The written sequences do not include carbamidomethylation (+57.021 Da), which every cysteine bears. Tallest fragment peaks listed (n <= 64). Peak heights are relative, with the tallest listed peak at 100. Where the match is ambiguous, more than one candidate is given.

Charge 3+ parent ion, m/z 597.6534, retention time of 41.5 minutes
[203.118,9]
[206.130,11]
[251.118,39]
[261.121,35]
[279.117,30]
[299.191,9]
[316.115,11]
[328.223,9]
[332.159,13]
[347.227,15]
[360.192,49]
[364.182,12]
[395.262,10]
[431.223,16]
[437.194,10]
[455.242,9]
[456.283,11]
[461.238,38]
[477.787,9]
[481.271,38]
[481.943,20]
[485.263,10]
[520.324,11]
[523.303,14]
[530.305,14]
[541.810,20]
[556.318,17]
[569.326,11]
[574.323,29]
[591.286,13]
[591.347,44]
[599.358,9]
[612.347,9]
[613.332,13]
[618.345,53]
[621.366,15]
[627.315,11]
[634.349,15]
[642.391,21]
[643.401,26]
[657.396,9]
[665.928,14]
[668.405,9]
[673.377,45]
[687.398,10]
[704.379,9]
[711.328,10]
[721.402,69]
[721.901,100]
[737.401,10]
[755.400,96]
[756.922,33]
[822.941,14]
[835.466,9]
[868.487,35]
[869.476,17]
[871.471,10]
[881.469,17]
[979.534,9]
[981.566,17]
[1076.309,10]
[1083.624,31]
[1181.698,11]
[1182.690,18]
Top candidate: FMAPYVTLIHGVDSLK (secure)
Modifications: none
Chemical formula: C84H131N19O22S
Precursor error: -3.0 ppm
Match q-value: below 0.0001
Neutral mass: 1789.938 Da
Peak annotations: 251.118 -> a2; 279.117 -> b2; 328.223 -> internal TLI; 332.159 -> internal APY; 347.227 -> y3; 360.192 -> internal PYV; 461.238 -> internal PYVT; 481.271 -> y13+++; 541.810 -> y10++; 574.323 -> internal PYVTL; 591.347 -> y11++; 618.345 -> y6; 721.402 -> y13++; 721.901 -> y13++ 13C; 737.401 -> y7-H2O; 755.400 -> y7; 756.922 -> y14++; 822.941 -> b15++; 868.487 -> y8; 981.566 -> y9; 1181.698 -> y11

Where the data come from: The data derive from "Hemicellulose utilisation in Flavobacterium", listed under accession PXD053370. The sample analysed here came from Flavobacterium sp. F52. Sample conditions: strain: DSM2064 (UW101); material: whole cells; medium: minimal A medium with glucose. Enzyme: trypsin. Spectra were acquired on Orbitrap Fusion.